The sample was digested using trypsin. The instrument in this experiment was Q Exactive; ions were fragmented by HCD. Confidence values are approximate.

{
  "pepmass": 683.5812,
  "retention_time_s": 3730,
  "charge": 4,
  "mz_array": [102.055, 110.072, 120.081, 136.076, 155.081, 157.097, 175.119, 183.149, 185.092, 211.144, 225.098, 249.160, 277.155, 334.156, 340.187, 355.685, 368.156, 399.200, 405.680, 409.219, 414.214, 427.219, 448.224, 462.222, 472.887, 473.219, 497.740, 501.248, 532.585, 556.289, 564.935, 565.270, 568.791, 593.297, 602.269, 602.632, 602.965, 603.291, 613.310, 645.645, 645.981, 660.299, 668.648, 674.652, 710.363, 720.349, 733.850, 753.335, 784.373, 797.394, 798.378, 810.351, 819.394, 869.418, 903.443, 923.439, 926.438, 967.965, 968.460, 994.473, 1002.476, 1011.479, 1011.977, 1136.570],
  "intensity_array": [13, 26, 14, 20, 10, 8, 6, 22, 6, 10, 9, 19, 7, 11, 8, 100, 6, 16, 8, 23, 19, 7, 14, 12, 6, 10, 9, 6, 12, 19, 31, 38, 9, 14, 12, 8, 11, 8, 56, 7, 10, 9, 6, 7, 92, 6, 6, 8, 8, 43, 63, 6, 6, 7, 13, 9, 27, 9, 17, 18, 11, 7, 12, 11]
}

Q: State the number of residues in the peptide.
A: 24 residues.

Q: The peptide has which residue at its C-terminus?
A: R, arginine.

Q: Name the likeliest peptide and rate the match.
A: {"IYHSHDGLAPHTHEPLESPGFFSR": 0.99}

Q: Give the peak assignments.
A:
mz,ion
102.06,imm. E
110.07,imm. H
120.08,imm. F
136.08,imm. Y
155.08,int. PG
157.10,int. SP-CO
175.12,y1
183.15,int. PL-CO
185.09,int. SP
211.14,int. PL
225.10,int. HS
249.16,a2
277.16,b2
340.19,int. EPL
355.69,y6^2
368.16,int. THE
399.20,y7^2
405.68,b7^2
409.22,y3
414.21,b3
427.22,int. PLES
462.22,b8^2
497.74,b9^2
501.25,b4
532.59,b14^3
556.29,y4
564.94,b15^3
565.27,b15^3 iso1
568.79,y10^2
602.27,int. PHTHE
602.63,b16^3
602.97,b16^3 iso1
613.31,y5
645.65,b17^3
645.98,b17^3 iso1
674.65,b18^3
710.36,y6
733.85,b13^2
753.34,b6
797.39,y7
798.38,b14^2
810.35,b7
869.42,y15^2
903.44,b16^2
923.44,b8
926.44,y8
967.97,b17^2
968.46,b17^2 iso1
994.47,b9
1002.48,b18-H2O^2
1011.48,b18^2
1011.98,b18^2 iso1
1136.57,y10

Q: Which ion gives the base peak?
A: m/z 355.685 is identified as y6^2, representing the last 6 residues (PGFFSR), charge 2+.